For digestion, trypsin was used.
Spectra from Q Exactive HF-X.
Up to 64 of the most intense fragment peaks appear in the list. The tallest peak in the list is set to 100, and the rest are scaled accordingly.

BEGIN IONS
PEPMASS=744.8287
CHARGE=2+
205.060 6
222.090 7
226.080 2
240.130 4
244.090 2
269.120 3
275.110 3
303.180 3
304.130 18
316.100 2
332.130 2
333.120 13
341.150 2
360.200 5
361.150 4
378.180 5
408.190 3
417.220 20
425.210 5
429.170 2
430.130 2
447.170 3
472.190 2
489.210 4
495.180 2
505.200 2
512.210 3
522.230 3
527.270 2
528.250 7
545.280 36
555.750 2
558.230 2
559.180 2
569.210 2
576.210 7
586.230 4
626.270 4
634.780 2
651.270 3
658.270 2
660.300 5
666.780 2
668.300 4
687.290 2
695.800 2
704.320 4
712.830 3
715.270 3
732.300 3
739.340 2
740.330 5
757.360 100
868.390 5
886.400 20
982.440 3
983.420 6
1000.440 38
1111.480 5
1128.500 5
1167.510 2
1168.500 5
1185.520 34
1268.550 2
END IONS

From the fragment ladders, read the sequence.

The precursor m/z of 744.8287 at charge 2+ translates to a neutral mass of 1487.643 Da.

The y series is read from the C-terminus and starts from water plus a proton (19.018):
y2 303.180: +284.162 = a gap that fits Q + R (order open)
y3 360.200: +57.020 = G
y4 417.220: +57.020 = G
y5 545.280: +128.060 = Q
y6 660.300: +115.020 = D
y7 757.360: +97.060 = P
y8 886.400: +129.040 = E
y9 1000.440: +114.040 = N
y10 1128.500: +128.060 = Q
y11 1185.520: +57.020 = G
Delta mass, final y ion to intact peptide (MH+): 303.13 = a gap that fits M(+15.99) + R (order open)

Reading the b ions from the N-terminus, with a proton (1.007) as the start:
b 304.130: +303.123 = a gap that fits M(+15.99) + R (order open)
b 361.150: +57.020 = G
b 489.210: +128.060 = Q
b 732.300: +243.090 = a gap that fits D + Q, or E + N, or G + W (order open)

Putting the steps together: {303.123}GQNEPDQGG{284.162}. This is not a full sequence.

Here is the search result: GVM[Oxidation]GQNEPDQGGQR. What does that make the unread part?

303.123 Da is GVM[Oxidation], whose residues add up to 303.125.
284.162 Da is QR, whose residues add up to 284.160.
Whole peptide: calculated 1487.642 Da, measured 1487.643.

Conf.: 0.99
Fragment ions: 303.180 [y2+]; 360.200 [y3+]; 417.220 [y4+]; 545.280 [y5+]; 660.300 [y6+]; 757.360 [y7+]; 886.400 [y8+]; 1000.440 [y9+]; 1128.500 [y10+]; 1185.520 [y11+]; 666.780 [y12++]; 304.130 [b3+]; 361.150 [b4+]; 489.210 [b5+]; 732.300 [b7+]; 528.250 [y5-NH3+]; 739.340 [y7-H2O+]; 740.330 [y7-NH3+]; 868.390 [y8-H2O+]; 982.440 [y9-H2O+]; 983.420 [y9-NH3+]; 1111.480 [y10-NH3+]; 555.750 [y10-H2O++]; 1167.510 [y11-H2O+]; 1168.500 [y11-NH3+]; 1268.550 [y12-CH4SO+]; 634.780 [y12-CH4SO++]; 658.270 [y12-NH3++]; 425.210 [b5-CH4SO+]; 472.190 [b5-NH3+]; 586.230 [b6-NH3+]; 668.300 [b7-CH4SO+]; 715.270 [b7-NH3+]; 712.830 [parent-CH4SO++]; 226.080 [NE-H2O internal]; 244.090 [NE internal]; 333.120 [M[Oxidation]GQ internal]; 429.170 [GQNE internal]